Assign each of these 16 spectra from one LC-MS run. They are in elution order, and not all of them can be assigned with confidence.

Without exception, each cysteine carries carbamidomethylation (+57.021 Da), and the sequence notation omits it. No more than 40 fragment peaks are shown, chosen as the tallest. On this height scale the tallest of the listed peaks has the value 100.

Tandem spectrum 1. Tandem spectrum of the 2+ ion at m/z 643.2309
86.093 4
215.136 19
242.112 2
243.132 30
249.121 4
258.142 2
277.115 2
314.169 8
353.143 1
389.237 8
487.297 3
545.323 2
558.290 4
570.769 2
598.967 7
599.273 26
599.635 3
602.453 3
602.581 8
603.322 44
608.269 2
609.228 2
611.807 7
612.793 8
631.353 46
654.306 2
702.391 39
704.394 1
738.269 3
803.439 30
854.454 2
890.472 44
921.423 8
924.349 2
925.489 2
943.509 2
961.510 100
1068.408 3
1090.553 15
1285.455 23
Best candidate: GCGSWECGCGR (60%)
Annotation: 609.228: y5, 738.269: y6, 924.349: y7, 1068.408: y9, 1285.455: parent

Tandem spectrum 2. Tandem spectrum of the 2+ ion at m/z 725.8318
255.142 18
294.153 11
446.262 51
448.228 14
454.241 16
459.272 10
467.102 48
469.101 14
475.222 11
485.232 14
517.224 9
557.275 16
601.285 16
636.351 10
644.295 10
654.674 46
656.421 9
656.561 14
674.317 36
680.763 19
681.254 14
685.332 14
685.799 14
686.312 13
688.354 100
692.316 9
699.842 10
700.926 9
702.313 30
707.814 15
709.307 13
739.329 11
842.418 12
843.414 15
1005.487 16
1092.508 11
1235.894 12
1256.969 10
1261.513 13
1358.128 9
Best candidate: ESAASYGVEPNGGGR (90%)
Modifications: none; Organism: Cuniculiplasma divulgatum
Annotation: 557.275: y6, 686.312: y7, 842.418: y9, 1005.487: y10, 1092.508: y11

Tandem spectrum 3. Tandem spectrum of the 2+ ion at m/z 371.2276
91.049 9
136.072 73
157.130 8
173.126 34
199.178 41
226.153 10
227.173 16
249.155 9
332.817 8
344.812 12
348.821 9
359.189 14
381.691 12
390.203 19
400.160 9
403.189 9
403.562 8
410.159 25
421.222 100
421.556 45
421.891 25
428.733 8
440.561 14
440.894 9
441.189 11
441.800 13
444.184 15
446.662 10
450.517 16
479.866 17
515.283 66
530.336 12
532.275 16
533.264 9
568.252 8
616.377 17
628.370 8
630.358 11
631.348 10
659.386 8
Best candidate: LIVGDPK (90%)
Modifications: none; Organism: Cuniculiplasma divulgatum
Annotation: 359.189: y3, 515.283: y5, 628.370: y6, 227.173: b2, 226.153: y2-H2O, 199.178: a2

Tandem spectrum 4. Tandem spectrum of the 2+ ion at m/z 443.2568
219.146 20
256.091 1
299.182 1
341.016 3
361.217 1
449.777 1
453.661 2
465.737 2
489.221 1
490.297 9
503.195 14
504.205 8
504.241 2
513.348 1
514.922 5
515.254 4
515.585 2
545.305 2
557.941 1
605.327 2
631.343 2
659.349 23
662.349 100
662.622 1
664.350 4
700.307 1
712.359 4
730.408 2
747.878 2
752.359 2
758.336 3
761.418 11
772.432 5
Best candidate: LLNQIER (65%)
Annotation: 545.305: y4, 659.349: y5, 772.432: y6

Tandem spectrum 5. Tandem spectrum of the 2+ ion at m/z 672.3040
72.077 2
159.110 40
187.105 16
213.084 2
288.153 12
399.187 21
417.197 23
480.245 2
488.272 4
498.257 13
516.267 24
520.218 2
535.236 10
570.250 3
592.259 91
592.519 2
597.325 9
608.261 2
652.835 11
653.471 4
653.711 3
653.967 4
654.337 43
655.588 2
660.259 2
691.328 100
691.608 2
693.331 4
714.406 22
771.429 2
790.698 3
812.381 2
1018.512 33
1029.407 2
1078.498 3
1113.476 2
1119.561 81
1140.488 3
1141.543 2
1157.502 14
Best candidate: unassigned

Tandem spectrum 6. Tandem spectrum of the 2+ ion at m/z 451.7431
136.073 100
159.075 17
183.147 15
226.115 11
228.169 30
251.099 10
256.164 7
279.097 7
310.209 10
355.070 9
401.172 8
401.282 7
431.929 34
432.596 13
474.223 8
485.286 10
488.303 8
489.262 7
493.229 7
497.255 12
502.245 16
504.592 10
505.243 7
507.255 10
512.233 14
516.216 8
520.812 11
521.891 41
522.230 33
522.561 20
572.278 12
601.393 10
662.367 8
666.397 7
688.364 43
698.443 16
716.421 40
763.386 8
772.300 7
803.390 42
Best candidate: DADIEIVK (90%)
Modifications: none; Organism: Cuniculiplasma divulgatum
Annotation: 488.303: y4, 601.393: y5, 716.421: y6, 228.169: y2-H2O, 159.075: a2

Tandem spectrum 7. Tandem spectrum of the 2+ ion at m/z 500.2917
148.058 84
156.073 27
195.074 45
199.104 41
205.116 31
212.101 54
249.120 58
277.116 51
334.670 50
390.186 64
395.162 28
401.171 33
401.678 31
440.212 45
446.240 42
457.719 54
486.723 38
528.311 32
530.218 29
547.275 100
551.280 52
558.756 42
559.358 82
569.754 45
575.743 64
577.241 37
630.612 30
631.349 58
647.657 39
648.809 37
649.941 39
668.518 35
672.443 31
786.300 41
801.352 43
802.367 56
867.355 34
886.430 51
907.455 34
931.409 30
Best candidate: ETPILTGIR (90%)
Modifications: none
Annotation: 559.358: y5, 672.443: y6

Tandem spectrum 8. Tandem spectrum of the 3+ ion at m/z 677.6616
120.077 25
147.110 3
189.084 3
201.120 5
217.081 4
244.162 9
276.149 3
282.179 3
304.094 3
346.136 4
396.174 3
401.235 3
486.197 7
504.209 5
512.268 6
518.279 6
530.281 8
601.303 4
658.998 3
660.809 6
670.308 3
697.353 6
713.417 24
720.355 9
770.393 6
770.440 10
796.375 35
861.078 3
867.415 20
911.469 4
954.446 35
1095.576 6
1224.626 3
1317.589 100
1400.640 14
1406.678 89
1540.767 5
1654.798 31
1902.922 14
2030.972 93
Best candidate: GAFTDDSLESTHPIEANVK (90%)
Modifications: none
Annotation: 770.440: y7, 1095.576: y10, 1224.626: y11, 770.393: y14(2+), 1654.798: y15, 1902.922: y17, 2030.972: parent

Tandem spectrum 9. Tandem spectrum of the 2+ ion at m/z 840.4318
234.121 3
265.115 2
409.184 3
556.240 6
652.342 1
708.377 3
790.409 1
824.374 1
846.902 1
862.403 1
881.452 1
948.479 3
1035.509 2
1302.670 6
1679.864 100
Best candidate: TYIGPLSSASQAETVR (90%)
Modifications: none; Organism: Cuniculiplasma divulgatum
Annotation: 790.409: y7, 948.479: y9, 1035.509: y10, 1302.670: y13, 708.377: y14(2+), 265.115: b2, 1679.864: parent

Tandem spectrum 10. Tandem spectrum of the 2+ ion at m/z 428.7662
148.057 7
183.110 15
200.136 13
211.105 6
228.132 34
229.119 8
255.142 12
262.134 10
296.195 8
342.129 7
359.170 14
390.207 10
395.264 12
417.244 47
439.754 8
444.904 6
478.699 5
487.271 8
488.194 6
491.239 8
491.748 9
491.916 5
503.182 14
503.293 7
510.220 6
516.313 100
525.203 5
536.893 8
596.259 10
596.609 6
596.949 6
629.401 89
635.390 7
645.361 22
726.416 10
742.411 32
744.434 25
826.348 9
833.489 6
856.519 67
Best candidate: LNIVEIR (40%)
Annotation: 417.244: y3, 516.313: y4, 629.401: y5, 228.132: b2, 726.416: y6-NH3, 211.105: b2-NH3, 200.136: a2, 856.519: parent, 229.119: internal-VE

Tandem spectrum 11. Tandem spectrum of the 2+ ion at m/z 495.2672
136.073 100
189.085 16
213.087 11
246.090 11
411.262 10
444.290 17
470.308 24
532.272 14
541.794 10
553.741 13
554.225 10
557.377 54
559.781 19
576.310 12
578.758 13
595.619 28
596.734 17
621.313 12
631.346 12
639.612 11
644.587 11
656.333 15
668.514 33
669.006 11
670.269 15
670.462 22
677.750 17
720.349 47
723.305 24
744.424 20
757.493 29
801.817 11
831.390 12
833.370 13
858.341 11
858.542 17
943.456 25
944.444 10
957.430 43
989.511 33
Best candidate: not identified

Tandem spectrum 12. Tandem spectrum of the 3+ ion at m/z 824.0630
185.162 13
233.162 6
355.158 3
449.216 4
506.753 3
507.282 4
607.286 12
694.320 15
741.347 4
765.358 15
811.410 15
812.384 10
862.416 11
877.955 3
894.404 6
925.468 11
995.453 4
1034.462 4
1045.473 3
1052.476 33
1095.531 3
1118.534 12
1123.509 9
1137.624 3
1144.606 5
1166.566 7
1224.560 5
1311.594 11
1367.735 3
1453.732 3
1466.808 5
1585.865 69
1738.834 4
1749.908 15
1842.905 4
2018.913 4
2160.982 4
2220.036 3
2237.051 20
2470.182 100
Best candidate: no confident match

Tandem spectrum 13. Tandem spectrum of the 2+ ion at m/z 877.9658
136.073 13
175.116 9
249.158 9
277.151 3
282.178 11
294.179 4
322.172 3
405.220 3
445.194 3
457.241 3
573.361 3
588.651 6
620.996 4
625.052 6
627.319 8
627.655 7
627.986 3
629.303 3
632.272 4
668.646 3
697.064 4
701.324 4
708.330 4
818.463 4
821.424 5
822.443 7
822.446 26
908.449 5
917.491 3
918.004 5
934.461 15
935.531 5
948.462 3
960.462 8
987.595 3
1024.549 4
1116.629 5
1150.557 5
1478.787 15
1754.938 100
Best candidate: no peptide assigned

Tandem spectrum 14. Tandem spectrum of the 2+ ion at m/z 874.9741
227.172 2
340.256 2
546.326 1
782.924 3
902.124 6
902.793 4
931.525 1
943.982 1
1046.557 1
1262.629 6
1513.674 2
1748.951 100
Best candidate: LLLFSEDGTNLGGLATK (90%)
Modifications: none; Organism: Cuniculiplasma divulgatum
Annotation: 546.326: y6, 931.525: y10, 1046.557: y11, 1262.629: y13, 227.172: b2, 340.256: b3, 1748.951: parent

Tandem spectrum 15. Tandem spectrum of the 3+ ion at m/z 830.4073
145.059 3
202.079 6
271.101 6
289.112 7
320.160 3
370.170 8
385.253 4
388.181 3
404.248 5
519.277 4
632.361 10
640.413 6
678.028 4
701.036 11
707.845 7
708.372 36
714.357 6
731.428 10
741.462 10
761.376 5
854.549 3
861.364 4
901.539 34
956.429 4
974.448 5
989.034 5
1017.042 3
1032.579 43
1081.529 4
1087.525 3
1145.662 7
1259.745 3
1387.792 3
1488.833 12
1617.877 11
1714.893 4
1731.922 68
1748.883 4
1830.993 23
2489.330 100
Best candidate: unknown
Seems to contain ions of: LNNIDREPEPSIADALTGVVPLR, 3+, precursor 830.44. Ions: 385.253: y3, 640.413: y6, 741.462: y7, 854.549: y8, 1081.529: b9, 1748.883: b16

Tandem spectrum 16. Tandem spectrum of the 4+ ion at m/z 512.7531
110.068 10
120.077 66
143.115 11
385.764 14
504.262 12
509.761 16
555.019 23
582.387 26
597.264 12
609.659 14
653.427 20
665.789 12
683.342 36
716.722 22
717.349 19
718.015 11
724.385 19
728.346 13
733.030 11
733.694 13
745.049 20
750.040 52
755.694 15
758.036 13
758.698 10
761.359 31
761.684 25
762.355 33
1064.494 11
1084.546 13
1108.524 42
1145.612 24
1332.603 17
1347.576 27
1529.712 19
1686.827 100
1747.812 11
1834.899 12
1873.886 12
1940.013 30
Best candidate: no reliable match

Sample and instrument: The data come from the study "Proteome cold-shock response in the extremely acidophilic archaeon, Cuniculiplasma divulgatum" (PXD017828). Source organism: Cuniculiplasma divulgatum. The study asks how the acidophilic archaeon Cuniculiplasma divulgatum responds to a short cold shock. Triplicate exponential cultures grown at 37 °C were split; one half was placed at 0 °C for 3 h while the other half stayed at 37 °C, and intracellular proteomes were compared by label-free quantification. Sample details: strain: S5 (JCM 30642T); material: cells; medium: modified DSMZ medium 88. Enzymatic digestion was performed using trypsin.